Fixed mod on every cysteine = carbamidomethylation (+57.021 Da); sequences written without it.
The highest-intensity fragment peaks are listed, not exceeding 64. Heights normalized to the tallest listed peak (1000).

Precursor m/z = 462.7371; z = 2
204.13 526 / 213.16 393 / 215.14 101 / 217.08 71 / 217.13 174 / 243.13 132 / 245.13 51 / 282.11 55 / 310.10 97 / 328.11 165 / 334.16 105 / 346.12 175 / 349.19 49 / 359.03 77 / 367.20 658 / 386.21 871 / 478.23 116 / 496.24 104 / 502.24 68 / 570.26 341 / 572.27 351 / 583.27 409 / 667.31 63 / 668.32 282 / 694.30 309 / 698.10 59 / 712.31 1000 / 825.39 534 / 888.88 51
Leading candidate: VLESEYGK
Probability correct: 0.99
Modified residues: none; Molecular formula: C41H65N9O15; Monoisotopic mass: 923.4600 Da; Precursor error: -0.4 ppm; Intensity explained: 64%; Bonds covered: 6 of 7; Source protein: Photosystem II extrinsic protein U (psbU, P74765); Precursor neutral mass: 923.460 Da; Residues the ladder does not order: G7-K8
Explained peaks: 204.13 y2, 367.20 y3, 496.24 y4, 583.27 y5, 712.31 y6, 825.39 y7, 213.16 b2, 349.19 y3-H2O, 478.23 y4-H2O, 694.30 y6-H2O, 215.14 int(LE-CO), 217.08 int(ES), 243.13 int(LE), 328.11 int(ESE-H2O), 346.12 int(ESE)

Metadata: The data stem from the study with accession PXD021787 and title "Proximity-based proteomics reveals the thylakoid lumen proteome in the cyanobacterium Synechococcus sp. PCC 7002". Organisms in this study: Synechococcus sp. and Picosynechococcus sp. PCC 7002. APEX2 proximity labelling was used to map the thylakoid lumen proteome of the cyanobacterium Synechococcus sp. PCC 7002. Biotinylated proteins from cells expressing lumen-targeted PsbU-APEX2 were compared with those from cells expressing cytoplasmic GFP-APEX2 (two independent samples each) by label-free proteomics. Recorded for this sample: strain: PCC 7002; material: cells; medium: A+ medium, 37 °C, continuous light; treatment: biotin-phenol 2.5 mM 30 min then H2O2 10 mM 1 min (APEX2 labelling); extract: streptavidin enrichment of biotinylated proteins, on-bead trypsin digest. The enzyme used for digestion was trypsin. The measurements were made on Q Exactive HF-X. Fragment m/z values are singly charged equivalents where a charge could be assigned, and as recorded otherwise.